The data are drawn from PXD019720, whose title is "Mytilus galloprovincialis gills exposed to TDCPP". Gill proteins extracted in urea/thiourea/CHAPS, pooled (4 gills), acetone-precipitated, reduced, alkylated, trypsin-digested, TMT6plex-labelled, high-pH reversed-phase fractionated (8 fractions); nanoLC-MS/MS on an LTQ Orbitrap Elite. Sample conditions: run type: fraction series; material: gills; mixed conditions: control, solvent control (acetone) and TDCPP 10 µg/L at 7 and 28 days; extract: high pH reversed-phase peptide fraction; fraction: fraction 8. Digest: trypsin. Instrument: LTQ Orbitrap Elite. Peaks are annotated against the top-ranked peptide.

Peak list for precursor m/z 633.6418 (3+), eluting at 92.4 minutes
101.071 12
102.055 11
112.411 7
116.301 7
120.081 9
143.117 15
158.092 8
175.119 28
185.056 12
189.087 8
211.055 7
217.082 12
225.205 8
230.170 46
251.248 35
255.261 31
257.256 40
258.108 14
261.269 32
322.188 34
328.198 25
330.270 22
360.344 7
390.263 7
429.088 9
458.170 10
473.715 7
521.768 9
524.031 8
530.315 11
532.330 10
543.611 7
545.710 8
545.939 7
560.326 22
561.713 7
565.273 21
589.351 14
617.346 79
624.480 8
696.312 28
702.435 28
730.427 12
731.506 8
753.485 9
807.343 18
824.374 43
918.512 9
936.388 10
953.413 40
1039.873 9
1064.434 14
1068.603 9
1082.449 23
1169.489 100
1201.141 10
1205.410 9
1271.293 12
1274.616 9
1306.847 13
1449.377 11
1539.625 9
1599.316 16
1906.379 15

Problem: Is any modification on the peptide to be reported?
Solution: Yes. To be listed: a TMT 6/10/11-plex tag on K3.

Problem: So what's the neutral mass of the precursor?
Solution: 1897.904 Da. Working: subtract the proton mass 1.00728 from the m/z, then multiply by 3.

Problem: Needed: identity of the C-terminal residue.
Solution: Arginine (R).

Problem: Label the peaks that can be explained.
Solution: {"y9": 1169.489, "b4": 617.346, "tag ion": 230.170, "y6": 824.374, "y7": 953.413, "y2": 322.188, "y1": 175.119, "y5": 696.312, "a5": 702.435, "y8": 1082.449, "b3": 560.326, "y4": 565.273, "y6-NH3": 807.343, "a4": 589.351, "internal EQ": 258.108, "b2-H2O": 185.056, "internal SE": 217.082, "b5": 730.427, "immonium Q": 101.071, "immonium E": 102.055, "y7-NH3": 936.388, "a3": 532.330, "immonium F": 120.081, "y1-NH3": 158.092, "internal SE-CO": 189.087}

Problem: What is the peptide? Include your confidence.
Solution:
#1 DSK(+229.16)GISEEQMNEFR (prob. 0.99)